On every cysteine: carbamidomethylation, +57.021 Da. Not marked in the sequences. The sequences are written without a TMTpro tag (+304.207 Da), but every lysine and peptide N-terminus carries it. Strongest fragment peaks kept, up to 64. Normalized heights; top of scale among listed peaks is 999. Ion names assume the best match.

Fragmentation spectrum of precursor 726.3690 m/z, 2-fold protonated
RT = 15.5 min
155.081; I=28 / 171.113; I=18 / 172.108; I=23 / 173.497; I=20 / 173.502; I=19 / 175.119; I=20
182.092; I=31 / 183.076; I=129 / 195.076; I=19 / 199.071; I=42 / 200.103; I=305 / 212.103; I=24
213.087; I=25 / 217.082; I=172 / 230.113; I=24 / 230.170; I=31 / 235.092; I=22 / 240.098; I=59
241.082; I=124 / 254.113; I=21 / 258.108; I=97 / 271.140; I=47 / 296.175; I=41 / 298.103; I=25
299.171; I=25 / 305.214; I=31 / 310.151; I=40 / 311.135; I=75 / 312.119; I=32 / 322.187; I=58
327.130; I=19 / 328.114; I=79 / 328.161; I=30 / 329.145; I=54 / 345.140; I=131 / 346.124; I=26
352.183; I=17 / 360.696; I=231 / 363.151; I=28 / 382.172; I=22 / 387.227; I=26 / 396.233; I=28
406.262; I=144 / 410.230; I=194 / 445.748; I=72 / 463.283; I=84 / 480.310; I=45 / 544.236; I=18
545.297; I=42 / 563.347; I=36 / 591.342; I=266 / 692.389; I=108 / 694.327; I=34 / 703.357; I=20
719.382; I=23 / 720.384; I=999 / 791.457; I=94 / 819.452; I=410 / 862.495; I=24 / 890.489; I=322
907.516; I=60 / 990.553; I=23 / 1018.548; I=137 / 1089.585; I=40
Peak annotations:
y2 +ES	235.092
y3 +Q	363.151
b1 +T	406.262
b2 +G	463.283
b3 +Q	591.342
b4 +E	720.384
b5 +V	819.452
b6 +A	890.489
b7 +Q	1018.548
b8 +A	1089.585
y2-H2O	217.082
y3-H2O	345.140
y3-NH3	346.124
y5-H2O	544.236
b4-NH3	703.357
a3	563.347
a4	692.389
a5	791.457
a6	862.495
a7	990.553
VA internal	171.113
AQ-CO internal	172.108
AQ internal	200.103
QE-CO internal	230.113
QE-H2O internal	240.098
QE internal	258.108
AQA internal	271.140
VAQ internal	299.171
AQE-H2O internal	311.135
QAQ internal	328.161
AQE internal	329.145
whole tag	305.214
ID: TGQEVAQAQES 99%
Mass error: +0.7 ppm
Backbone bonds with an ion: 9 of 10
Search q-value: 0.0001
Organism: Rattus norvegicus
Precursor neutral mass: 1450.723 Da

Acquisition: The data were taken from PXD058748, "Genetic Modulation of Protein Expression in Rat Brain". Sample: Rattus norvegicus. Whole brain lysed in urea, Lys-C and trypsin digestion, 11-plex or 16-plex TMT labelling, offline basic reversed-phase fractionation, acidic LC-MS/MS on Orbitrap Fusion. The sample: material: whole brain. Proteins were subjected to digestion with trypsin. The peptide ions were fragmented by HCD; the mass spectrometer was Orbitrap Fusion.